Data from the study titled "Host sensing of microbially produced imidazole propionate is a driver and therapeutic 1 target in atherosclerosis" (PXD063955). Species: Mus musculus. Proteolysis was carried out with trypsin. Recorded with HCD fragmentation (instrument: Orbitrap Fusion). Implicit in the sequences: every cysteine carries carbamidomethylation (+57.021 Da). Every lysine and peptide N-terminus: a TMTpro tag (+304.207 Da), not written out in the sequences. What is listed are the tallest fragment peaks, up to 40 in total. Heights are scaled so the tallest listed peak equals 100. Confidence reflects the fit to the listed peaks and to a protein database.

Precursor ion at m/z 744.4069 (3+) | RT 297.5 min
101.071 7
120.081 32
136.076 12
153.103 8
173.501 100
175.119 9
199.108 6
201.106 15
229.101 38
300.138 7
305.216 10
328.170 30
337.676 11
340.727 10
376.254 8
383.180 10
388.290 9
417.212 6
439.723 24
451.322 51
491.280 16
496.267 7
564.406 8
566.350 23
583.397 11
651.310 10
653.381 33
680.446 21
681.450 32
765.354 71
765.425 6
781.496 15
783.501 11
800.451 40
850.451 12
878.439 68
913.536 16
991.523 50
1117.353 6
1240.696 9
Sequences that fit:
#1 ADCNLLPMVIFSDK [99%]
Modifications: only the fixed ones
Elemental formula: C87[13C]14H165N19[15N]4O28S2
Calculated monoisotopic mass: 2230.1987 Da
Error: +0.1 ppm
Backbone bonds with an ion: 11 of 13
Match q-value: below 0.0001
Peak labels: 120.081 = F immonium; 201.106 = int. PM-28; 229.101 = int. PM; 305.216 = intact tag; 328.170 = int. PMV; 376.254 = b1; 451.322 = y1; 491.280 = b2; 566.350 = y2; 651.310 = b3; 653.381 = y3; 765.354 = b4; 800.451 = y4; 878.439 = b5; 913.536 = y5; 991.523 = b6; 1240.696 = y8